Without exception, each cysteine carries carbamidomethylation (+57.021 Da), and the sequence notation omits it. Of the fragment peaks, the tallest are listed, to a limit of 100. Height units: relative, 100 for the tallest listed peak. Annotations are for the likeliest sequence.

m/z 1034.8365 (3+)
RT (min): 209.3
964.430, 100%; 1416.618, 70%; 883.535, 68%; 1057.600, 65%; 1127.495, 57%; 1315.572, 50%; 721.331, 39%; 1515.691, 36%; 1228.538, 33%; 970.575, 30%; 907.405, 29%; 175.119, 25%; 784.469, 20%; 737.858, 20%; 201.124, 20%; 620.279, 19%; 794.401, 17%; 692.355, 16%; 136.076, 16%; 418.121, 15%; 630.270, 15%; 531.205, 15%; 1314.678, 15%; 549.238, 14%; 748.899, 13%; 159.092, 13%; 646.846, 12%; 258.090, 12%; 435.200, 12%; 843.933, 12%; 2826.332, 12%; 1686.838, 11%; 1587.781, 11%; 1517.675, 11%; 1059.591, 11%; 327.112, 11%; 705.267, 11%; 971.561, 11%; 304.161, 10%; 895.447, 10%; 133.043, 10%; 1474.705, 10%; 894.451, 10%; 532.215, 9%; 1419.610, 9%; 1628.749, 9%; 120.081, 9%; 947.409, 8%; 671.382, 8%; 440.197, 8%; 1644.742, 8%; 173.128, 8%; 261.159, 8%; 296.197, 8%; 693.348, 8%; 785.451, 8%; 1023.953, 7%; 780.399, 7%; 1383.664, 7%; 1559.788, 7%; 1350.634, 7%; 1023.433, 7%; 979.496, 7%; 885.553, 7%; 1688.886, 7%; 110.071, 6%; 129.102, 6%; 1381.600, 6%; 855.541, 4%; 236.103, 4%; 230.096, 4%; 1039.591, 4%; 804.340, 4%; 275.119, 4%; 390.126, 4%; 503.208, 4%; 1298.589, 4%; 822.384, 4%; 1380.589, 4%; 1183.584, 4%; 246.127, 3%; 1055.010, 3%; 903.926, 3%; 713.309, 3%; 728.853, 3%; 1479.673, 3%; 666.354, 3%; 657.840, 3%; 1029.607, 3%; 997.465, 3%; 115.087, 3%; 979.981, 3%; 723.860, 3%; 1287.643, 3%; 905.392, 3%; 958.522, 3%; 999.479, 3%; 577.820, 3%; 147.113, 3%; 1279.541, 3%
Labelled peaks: 175.12 [y1 +R], 304.16 [y2 +E], 435.20 [y3 +M], 549.24 [y4 +N], 620.28 [y5 +A], 721.33 [y6 +T], 907.41 [y7 +W], 964.43 [y8 +G], 1127.50 [y9 +Y], 1228.54 [y10 +T], 1315.57 [y11 +S], 1416.62 [y12 +T], 1515.69 [y13 +V], 1628.75 [y14 +I], 1023.43 [y17++ +PCC], 201.12 [b2 +VT], 671.38 [b6], 784.47 [b7 +L], 883.54 [b8 +V], 970.58 [b9 +S], 1057.60 [b10 +S], 577.82 [b11++ +P], 1314.68 [b12 +C], 657.84 [b12++], 1474.71 [b13 +C], 737.86 [b13++], 1587.78 [b14 +I], 794.40 [b14++], 1686.84 [b15 +V], 843.93 [b15++], 894.45 [b16++ +T], 532.22 [y4-NH3], 947.41 [y8-NH3], 296.20 [b3-H2O], 1039.59 [b10-H2O], 728.85 [b13-H2O++], 979.50 [b18-H2O++], 979.98 [b18-NH3++], 173.13 [a2], 855.54 [a8], 1029.61 [a10], 230.10 [internal-PC-CO], 258.09 [internal-PC], 418.12 [internal-PCC], 531.21 [internal-PCCI], 630.27 [internal-PCCIV], 133.04 [immonium C(cam)], 136.08 [immonium Y], 159.09 [immonium W]
Likeliest peptide: VTISNRLVSSPCCIVTSTYGWTANMER, 99%
Modified residues: only the fixed ones
Molecular formula: C131H212N38O43S3
Intensity explained: 76%
Protein's organism: Homo sapiens
Measured neutral mass: 3101.488 Da
Order not fixed by the main ion series: V1-T2, I3-R6

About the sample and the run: The sample derives from Homo sapiens. Sample conditions: material: cell line; strain: TOV112D. The protease used was trypsin. Precursors were fragmented using HCD.